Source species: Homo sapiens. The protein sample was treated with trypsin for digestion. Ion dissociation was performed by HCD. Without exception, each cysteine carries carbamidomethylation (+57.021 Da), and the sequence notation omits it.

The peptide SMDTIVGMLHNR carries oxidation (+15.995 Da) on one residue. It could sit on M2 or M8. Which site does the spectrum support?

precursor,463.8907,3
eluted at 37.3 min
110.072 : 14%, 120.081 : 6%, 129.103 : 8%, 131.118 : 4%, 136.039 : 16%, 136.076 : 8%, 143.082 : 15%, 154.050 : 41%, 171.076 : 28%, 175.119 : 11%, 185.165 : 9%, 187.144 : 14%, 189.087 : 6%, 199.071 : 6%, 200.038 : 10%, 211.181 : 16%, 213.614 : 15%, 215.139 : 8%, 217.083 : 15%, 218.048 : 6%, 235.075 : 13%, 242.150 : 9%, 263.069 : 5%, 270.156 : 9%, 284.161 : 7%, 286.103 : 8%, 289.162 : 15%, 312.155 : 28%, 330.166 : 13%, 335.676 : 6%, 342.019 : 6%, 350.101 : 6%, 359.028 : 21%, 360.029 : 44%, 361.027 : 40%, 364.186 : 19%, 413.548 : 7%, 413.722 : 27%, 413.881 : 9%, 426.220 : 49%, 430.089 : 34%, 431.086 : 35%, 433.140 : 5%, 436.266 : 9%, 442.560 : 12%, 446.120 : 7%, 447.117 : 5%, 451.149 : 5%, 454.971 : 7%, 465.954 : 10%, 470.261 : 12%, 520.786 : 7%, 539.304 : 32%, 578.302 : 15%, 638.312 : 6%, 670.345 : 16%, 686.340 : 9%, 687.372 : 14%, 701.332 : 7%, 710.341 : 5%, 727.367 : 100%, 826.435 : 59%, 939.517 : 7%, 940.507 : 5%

With the modification on M2 there is a fit to y7^2+ at 413.722, y6 at 727.367 and y7 at 826.435; with it on M8 there is not. The modification is assigned to M2: SM(ox)DTIVGMLHNR.

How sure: 99%
Annotated peaks:
727.367  y6
826.435  y7
426.220  y3
539.304  y4
312.155  internal DTI-H2O
171.076  b2-CH4SO
413.722  y7^2+
364.186  y6^2+
670.345  y5
578.302  y10^2+
213.614  y3^2+
289.162  y2
217.083  internal DT
110.072  imm(H)
187.144  internal TI-CO
330.166  internal DTI
235.075  b2
442.560  precursor-CH4SO^3+
470.261  y8^2+
175.119  y1
270.156  y4^2+
286.103  b3-CH4SO
215.139  internal TI
520.786  y9^2+
939.517  y8
350.101  b3
189.087  internal DT-CO
335.676  y5^2+
199.071  internal DT-H2O
433.140  b4-H2O
451.149  b4
263.069  internal M(ox)D
710.341  y6-NH3